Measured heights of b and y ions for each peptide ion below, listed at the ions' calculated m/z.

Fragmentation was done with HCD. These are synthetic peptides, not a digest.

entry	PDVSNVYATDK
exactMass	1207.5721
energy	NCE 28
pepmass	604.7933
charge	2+
mass/charge I           annotation
-----------------------------------
147.113     14          y1
213.087     100         b2
262.140     13          y2
312.155     36          b3
363.187     16          y3
399.187     8           b4
434.225     17          y4
513.230     9           b5
556.267     3           y10^2+
597.288     45          y5
612.299     12          b6
696.356     13          y6
775.362     6           b7
810.399     21          y7
897.431     64          y8
947.447     3           b9
996.500     48          y9
1062.474    4           b10
1111.527    43          y10
END

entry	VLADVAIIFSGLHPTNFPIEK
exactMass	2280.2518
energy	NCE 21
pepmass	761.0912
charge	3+
mass/charge I           annotation
-----------------------------------
147.113     1           y1
213.160     47          b2
276.155     1           y2
284.197     10          b3
399.224     17          b4
473.256     1           y8^2+
486.292     2           y4
498.292     16          b5
541.785     2           y9^2+
569.329     13          b6
598.327     1           y10^2+
626.838     7           y11^2+
633.361     1           y5
668.885     1           b13^2+
670.354     9           y12^2+
682.413     8           b7
743.888     23          y13^2+
747.404     1           y6
795.497     4           b8
800.430     36          y14^2+
848.451     1           y7
856.972     33          y15^2+
892.491     63          y16^2+
898.491     1           b17^2+
942.025     15          y17^2+
945.504     5           y8
999.538     24          y18^2+
1029.598    1           b10
1035.057    100         y19^2+
1082.563    1           y9
1091.599    7           y20^2+
1339.700    1           y12
1486.769    1           y13
END

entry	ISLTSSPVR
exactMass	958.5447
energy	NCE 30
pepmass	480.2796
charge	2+
mass/charge I           annotation
-----------------------------------
175.119     5           y1
201.123     39          b2
314.207     1           b3
371.240     8           y3
380.222     3           y7^2+
458.272     19          y4
545.304     64          y5
646.352     100         y6
759.436     76          y7
846.468     87          y8
END

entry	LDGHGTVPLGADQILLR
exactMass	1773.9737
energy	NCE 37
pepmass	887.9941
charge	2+
mass/charge I           annotation
-----------------------------------
175.119     16          y1
229.118     1           b2
286.140     1           b3
288.203     3           y2
389.198     4           b8^2+
401.287     4           y3
423.199     10          b4
474.251     1           b10^2+
480.220     9           b5
509.769     1           b11^2+
514.371     3           y4
548.330     1           y10^2+
581.268     17          b6
642.430     37          y5
680.336     7           b7
745.428     1           y14^2+
757.457     3           y6
777.389     1           b8
828.494     2           y7
885.515     10          y8
890.473     1           b9
998.599     5           y9
1018.532    1           b11
1095.652    100         y10
1133.559    1           b12
1194.720    12          y11
1261.617    1           b13
1295.768    9           y12
1352.790    20          y13
1546.870    1           y15
END

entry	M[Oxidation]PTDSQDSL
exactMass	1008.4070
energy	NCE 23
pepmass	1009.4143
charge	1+
mass/charge I           annotation
-----------------------------------
245.095     16          b2
346.143     18          b3
461.170     49          b4
548.202     40          b5
549.251     14          y5
676.261     54          b6
765.326     31          y7
791.288     100         b7
862.379     17          y8
878.320     60          b8
END

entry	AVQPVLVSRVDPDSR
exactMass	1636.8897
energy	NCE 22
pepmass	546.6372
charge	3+
mass/charge I           annotation
-----------------------------------
171.113     10          b2
262.151     5           y2
299.171     17          b3
422.717     1           y7^2+
466.233     6           y8^2+
474.231     6           y4
515.767     6           y9^2+
572.309     4           y10^2+
621.844     2           y11^2+
670.370     100         y12^2+
688.326     1           y6
734.399     28          y13^2+
END

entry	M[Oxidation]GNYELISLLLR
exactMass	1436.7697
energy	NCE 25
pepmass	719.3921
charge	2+
mass/charge I           annotation
-----------------------------------
175.119     12          y1
205.064     34          b2
288.203     19          y2
319.107     38          b3
401.287     25          y3
482.170     27          b4
514.371     15          y4
560.342     1           y9^2+
601.403     100         y5
611.213     26          b5
617.364     1           y10^2+
714.487     75          y6
724.297     21          b6
827.571     78          y7
837.381     17          b7
924.413     5           b8
956.614     73          y8
1037.497    4           b9
1119.677    58          y9
1150.581    6           b10
1233.720    16          y10
1263.665    2           b11
1290.742    10          y11
END

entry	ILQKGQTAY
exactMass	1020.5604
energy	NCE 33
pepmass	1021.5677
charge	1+
mass/charge I           annotation
-----------------------------------
182.081     2           y1
227.175     31          b2
354.166     4           y3
355.234     57          b3
483.329     14          b4
540.350     33          b5
667.341     100         y6
668.409     41          b6
769.457     25          b7
795.400     20          y7
840.494     30          b8
908.484     11          y8
END